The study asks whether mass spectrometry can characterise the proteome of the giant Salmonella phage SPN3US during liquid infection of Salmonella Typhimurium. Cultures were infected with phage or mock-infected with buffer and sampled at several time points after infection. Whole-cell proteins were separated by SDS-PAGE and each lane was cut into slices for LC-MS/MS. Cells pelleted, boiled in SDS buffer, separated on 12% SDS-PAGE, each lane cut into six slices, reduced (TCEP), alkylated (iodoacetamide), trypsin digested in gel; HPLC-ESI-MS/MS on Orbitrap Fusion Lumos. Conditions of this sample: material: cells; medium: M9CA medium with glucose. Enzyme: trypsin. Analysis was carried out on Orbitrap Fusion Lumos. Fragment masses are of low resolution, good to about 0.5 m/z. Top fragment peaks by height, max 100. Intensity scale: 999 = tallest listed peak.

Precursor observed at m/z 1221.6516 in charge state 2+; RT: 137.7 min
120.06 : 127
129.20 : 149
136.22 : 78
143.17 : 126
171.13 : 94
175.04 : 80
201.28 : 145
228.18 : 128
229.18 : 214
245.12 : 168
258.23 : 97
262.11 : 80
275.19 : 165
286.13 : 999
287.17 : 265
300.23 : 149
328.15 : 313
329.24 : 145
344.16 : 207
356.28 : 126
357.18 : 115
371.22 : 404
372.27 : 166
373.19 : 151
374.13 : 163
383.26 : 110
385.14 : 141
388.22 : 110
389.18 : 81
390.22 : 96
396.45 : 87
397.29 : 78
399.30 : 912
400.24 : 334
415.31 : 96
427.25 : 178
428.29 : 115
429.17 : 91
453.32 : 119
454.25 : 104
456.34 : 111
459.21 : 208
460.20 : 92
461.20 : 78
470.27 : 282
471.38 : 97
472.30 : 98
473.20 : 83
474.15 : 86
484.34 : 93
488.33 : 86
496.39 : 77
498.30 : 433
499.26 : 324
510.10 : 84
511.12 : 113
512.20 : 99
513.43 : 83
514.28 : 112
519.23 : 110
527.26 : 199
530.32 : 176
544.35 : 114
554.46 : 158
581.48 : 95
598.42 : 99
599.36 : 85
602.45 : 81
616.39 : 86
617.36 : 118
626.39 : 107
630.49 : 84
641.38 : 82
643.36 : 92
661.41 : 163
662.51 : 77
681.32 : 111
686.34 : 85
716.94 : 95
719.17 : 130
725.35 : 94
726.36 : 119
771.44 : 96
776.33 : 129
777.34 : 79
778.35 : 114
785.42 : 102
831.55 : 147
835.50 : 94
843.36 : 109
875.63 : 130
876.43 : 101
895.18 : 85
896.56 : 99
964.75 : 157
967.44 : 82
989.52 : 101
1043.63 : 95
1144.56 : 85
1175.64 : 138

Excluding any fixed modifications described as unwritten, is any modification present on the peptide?
The answer is no.

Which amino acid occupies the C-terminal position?
Residue: lysine (K).

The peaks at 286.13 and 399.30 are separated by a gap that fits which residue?
The residue matching the gap of 113.17 is leucine or isoleucine (L/I), residue mass 113.08.

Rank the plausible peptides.
1. AVDLVQPFVEGLADIVDMAAIQK (99%)

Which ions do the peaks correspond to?
120.06 F immonium; 143.17 a2+; 171.13 b2+; 258.23 a3+ or y2-NH3+; 275.19 y2+; 286.13 b3+; 371.22 a4+ or y3-NH3+; 388.22 y3+; 399.30 b4+; 400.24 b4+ isotope; 459.21 y4+; 470.27 a5+; 498.30 b5+; 530.32 y5+; 626.39 b6+; 643.36 y6-H2O+; 661.41 y6+; 662.51 y6+ isotope; 776.33 y7+; 777.34 y7+ isotope

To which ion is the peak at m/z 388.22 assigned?
The peak at m/z 388.22 comes from y3+, that is, the last 3 residues (IQK), charge 1+.